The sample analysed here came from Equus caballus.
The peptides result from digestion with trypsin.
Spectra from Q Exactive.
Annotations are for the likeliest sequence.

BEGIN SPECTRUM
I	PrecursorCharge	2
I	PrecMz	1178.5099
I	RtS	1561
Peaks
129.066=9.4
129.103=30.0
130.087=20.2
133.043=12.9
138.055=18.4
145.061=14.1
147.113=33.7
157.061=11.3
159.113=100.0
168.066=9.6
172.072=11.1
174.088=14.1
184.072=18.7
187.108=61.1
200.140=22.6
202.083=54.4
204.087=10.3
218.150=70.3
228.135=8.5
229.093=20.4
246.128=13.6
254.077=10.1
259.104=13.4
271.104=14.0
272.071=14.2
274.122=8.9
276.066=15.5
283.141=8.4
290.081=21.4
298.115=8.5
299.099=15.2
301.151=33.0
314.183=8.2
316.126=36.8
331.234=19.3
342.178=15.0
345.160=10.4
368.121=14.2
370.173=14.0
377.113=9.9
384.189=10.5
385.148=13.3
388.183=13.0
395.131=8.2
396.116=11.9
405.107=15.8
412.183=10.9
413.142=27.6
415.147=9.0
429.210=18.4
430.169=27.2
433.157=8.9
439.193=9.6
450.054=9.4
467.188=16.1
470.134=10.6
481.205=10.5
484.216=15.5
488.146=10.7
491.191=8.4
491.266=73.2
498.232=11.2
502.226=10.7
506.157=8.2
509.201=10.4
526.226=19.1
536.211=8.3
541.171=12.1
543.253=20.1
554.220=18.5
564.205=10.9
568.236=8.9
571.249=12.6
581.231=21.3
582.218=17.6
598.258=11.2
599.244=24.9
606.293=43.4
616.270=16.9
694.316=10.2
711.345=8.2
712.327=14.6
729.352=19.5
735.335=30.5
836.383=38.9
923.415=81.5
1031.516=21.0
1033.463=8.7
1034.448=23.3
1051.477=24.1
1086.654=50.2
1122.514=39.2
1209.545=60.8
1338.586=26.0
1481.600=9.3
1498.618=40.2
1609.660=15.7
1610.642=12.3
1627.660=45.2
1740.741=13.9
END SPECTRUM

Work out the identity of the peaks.
129.103  y1-18
130.087  y1-17
133.043  immonium C(cam)
145.061  internal SG
147.113  y1
159.113  a2
172.072  internal GN
174.088  internal NS-28
184.072  internal NS-18
187.108  b2
200.140  y2-18
202.083  internal NS
218.150  y2
228.135  internal NI
229.093  internal GGN
246.128  internal C[Carbamidomethyl]I-28
259.104  internal NSG
272.071  internal EC[Carbamidomethyl]-18
274.122  internal C[Carbamidomethyl]I
276.066  internal DC[Carbamidomethyl]
283.141  b3-18
290.081  internal EC[Carbamidomethyl]
301.151  b3
316.126  internal NSGG
331.234  y3
342.178  internal GGNI
345.160  internal C[Carbamidomethyl]IA
370.173  b4-18
377.113  internal C[Carbamidomethyl]ES
388.183  b4
405.107  internal EDC[Carbamidomethyl]
433.157  internal STED
484.216  b6-18
491.266  y4
502.226  b6
506.157  internal EC[Carbamidomethyl]ES
598.258  b7-18
599.244  b7-17
606.293  y5
616.270  b7
711.345  b8-18
712.327  b8-17
729.352  b8
735.335  y6
836.383  y7
923.415  y8
1033.463  y9-18
1034.448  y9-17
1051.477  y9
1122.514  y10
1209.545  y11
1338.586  y12
1481.600  y13-17
1498.618  y13
1609.660  y14-18
1610.642  y14-17
1627.660  y14
1740.741  y15

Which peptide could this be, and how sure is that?
1. SVNSGGNIEC[Carbamidomethyl]ESAQSTEDC[Carbamidomethyl]IAK (prob. 0.99)

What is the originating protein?
Serotransferrin (TF, P27425), residues 380 to 401 (not unique: other genes encoding it, 1).